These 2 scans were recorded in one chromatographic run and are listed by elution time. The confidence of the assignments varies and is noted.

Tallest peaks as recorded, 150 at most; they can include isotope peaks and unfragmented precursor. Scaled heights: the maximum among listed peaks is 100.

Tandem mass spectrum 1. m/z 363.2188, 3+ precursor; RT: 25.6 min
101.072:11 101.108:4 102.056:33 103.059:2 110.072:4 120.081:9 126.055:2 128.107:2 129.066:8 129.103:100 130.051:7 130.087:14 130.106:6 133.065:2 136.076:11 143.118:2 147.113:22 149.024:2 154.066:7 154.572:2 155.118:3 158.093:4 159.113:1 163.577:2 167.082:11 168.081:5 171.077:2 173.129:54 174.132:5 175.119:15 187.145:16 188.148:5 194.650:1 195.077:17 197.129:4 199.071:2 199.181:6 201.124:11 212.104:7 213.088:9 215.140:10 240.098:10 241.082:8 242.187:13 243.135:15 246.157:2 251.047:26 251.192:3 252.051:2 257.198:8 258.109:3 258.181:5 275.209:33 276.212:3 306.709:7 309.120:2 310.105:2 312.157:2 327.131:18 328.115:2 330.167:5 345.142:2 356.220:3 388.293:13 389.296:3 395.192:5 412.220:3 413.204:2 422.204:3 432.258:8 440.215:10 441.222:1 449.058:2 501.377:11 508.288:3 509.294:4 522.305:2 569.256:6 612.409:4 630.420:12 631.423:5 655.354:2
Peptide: QESLELIKK
Estimated probability: 0.90
Peak identities:
| m/z | ion |
|---|---|
| 101.072 | a1 |
| 101.108 | Imm-K |
| 102.056 | Imm-E |
| 103.059 | Imm-E M+1 |
| 129.103 | y1-H2O |
| 130.087 | y1-NH3 |
| 130.106 | y1-H2O M+1 |
| 147.113 | y1 |
| 194.650 | y3²⁺ |
| 240.098 | b2-H2O |
| 241.082 | b2-NH3 |
| 251.192 | y4²⁺ |
| 257.198 | y2-H2O |
| 258.109 | b2 |
| 258.181 | y2-NH3 |
| 275.209 | y2 |
| 276.212 | y2 M+1 |
| 306.709 | y5-H2O²⁺ |
| 312.157 | int(ESL-H2O) |
| 327.131 | b3-H2O |
| 328.115 | b3-NH3 |
| 330.167 | int(ESL) |
| 345.142 | b3 |
| 356.220 | int(LEL) |
| 388.293 | y3 |
| 389.296 | y3 M+1 |
| 440.215 | b4-H2O |
| 441.222 | b4-H2O M+1 |
| 501.377 | y4 |
| 569.256 | b5-H2O |
| 612.409 | y5-H2O |
| 630.420 | y5 |
| 631.423 | y5 M+1 |

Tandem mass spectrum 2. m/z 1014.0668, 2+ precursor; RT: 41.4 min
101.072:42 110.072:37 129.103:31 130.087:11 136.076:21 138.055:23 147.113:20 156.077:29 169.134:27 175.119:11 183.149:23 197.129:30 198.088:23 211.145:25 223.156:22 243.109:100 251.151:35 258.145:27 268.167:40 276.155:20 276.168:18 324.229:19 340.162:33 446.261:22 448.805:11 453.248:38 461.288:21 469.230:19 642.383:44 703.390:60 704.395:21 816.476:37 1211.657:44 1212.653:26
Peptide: (+57.02)-ANPILHIPEELTPVAVEK
Estimated probability: 0.75
Peak identities:
| m/z | ion |
|---|---|
| 101.072 | a1 |
| 110.072 | Imm-H |
| 129.103 | y1-H2O |
| 130.087 | y1-NH3 |
| 147.113 | y1 |
| 169.134 | int(PV-CO) |
| 183.149 | int(PI-CO) |
| 197.129 | int(PV) |
| 211.145 | int(PI) |
| 223.156 | int(LH-CO) |
| 243.109 | b2 |
| 251.151 | int(LH) |
| 258.145 | y2-H2O |
| 268.167 | int(PVA) |
| 276.155 | y2 |
| 324.229 | int(PIL) |
| 340.162 | b3 |
| 446.261 | y4 |
| 453.248 | b4 |
| 461.288 | int(PILH) |
| 469.230 | int(IPEE) |
| 642.383 | y6 |
| 703.390 | b6 |
| 704.395 | b6 M+1 |
| 816.476 | b7 |
| 1211.657 | y11 |
| 1212.653 | y11 M+1 |

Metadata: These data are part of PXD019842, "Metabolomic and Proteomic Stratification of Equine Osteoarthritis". The sample was prepared from Equus caballus. Digestion was done with trypsin. Instrument = Q Exactive.